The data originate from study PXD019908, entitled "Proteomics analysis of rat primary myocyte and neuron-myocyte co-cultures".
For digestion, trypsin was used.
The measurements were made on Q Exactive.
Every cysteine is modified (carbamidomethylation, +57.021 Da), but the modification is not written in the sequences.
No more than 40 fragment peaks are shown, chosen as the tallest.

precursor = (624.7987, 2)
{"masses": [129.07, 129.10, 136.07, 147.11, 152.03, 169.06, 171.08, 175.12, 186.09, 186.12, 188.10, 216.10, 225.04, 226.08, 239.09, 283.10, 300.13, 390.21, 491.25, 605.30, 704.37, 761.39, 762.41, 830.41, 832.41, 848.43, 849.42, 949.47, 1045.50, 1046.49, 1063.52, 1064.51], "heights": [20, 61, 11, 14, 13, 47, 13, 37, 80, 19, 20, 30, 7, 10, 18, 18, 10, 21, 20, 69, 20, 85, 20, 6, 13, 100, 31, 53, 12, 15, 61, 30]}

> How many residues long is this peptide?
Its length is 13 residues.

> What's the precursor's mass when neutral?
The neutral mass is 1247.583 Da, from (m/z − 1.00728) × 2.

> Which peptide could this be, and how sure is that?
- GQNTSGVNTGSAR 0.99

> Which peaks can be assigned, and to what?
- b2-NH3, 169.06
- y1, 175.12
- b2, 186.09
- int. NT-CO, 188.10
- int. NT, 216.10
- b3-NH3, 283.10
- b3, 300.13
- y4, 390.21
- y5, 491.25
- y6, 605.30
- y7, 704.37
- y8, 761.39
- y9-H2O, 830.41
- y9, 848.43
- y10, 949.47
- y11-H2O, 1045.50
- y11-NH3, 1046.49
- y11, 1063.52

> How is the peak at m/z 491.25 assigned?
m/z 491.25 = y5; the last 5 residues (TGSAR), charge 1+.

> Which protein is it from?
Fibronectin type III domain containing 3a (Fndc3a, A0A8I6AXU9), residues 244 to 256.